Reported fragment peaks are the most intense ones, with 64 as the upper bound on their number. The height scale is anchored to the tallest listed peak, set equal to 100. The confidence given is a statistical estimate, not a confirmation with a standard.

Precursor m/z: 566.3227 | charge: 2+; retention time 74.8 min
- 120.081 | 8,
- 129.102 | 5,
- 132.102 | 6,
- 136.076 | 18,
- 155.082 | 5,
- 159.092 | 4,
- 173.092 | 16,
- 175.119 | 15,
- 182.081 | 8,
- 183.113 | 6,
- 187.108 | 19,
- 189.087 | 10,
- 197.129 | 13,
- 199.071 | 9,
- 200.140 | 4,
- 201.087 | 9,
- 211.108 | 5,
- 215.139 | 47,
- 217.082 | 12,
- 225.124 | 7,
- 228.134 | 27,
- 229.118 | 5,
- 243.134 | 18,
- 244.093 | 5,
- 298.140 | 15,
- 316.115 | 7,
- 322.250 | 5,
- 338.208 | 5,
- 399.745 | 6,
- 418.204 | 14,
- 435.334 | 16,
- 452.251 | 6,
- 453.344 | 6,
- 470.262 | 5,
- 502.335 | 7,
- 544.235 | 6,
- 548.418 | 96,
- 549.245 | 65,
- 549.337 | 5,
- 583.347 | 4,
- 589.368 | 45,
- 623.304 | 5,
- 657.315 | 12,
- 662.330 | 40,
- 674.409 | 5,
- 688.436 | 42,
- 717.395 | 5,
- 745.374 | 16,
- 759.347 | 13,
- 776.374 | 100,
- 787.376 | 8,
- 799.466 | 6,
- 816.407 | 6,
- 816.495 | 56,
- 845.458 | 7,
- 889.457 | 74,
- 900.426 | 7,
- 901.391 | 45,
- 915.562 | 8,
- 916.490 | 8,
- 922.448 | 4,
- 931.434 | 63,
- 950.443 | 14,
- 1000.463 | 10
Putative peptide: DTVQVSTLLR
Reliability: 0.99
Modified residues: none | Chemical formula: C48H86N14O17 | Mass error: +1.2 ppm | Explained intensity: 20% | Bonds covered: 6 of 9 | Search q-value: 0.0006 | Source protein: Peptidyl-prolyl cis-trans isomerase FKBP10 (FKBP10, Q96AY3) | Taxon: Homo sapiens
Annotated peaks:
175.119 → y1
189.087 → a2
199.071 → b2-H2O
217.082 → b2
298.140 → b3-H2O
399.745 → y7-H2O(2+)
502.335 → y4
589.368 → y5
688.436 → y6
799.466 → y7-NH3
816.495 → y7
915.562 → y8
Likely co-fragmented peptide: EIINIMQDR, charge 2, m/z 566.30; its peaks: b2 243.134, y3 418.204, b4 470.262, y4 549.245, b5 583.347, y5 662.330, y6 776.374, y7 889.457

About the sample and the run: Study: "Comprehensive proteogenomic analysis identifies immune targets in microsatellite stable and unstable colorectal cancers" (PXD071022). The sample material stems from Homo sapiens. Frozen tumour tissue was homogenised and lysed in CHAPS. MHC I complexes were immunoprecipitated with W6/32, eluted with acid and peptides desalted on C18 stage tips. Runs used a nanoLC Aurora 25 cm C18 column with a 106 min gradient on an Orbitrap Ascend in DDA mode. Sample conditions: material: primary tumor tissue (colon); clinical group: colorectal adenocarcinoma; extract: HLA class I peptides (W6/32 immunoprecipitation). Protease treatment was omitted before the peptides were measured. Mass spectrometer used: Orbitrap Ascend.